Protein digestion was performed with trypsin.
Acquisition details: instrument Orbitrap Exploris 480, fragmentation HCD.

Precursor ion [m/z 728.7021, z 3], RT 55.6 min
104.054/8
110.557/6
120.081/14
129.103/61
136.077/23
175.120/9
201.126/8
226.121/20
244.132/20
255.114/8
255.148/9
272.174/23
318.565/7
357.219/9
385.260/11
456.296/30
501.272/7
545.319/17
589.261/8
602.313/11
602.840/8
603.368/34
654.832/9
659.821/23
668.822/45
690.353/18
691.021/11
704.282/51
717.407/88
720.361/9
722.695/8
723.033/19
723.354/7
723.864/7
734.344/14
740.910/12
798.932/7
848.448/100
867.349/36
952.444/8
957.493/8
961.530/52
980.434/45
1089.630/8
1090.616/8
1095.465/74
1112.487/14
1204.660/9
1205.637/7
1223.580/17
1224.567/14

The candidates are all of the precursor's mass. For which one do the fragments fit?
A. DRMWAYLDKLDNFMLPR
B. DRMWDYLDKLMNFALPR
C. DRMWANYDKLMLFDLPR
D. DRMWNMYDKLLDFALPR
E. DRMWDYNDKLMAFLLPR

Option B.

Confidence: confident, 99%
Fragment annotation: 104.054 = Imm-M, 120.081 = Imm-F, 136.077 = Imm-Y, 175.120 = y(1), 244.132 = int DK, 255.114 = b(2)-NH3, 255.148 = y(2)-NH3, 272.174 = y(2), 385.260 = y(3), 456.296 = y(4), 545.319 = y(9)²⁺, 589.261 = b(4), 602.840 = y(10)²⁺, 603.368 = y(5), 659.821 = b(10)-H2O²⁺, 668.822 = b(10)²⁺, 690.353 = y(16)³⁺, 704.282 = b(5), 717.407 = y(6), 722.695 = prec-H2O³⁺, 723.033 = prec-NH3³⁺, 734.344 = b(11)²⁺, 740.910 = y(12)²⁺, 848.448 = y(7), 867.349 = b(6), 952.444 = a(7), 961.530 = y(8), 980.434 = b(7), 1089.630 = y(9), 1095.465 = b(8), 1204.660 = y(10)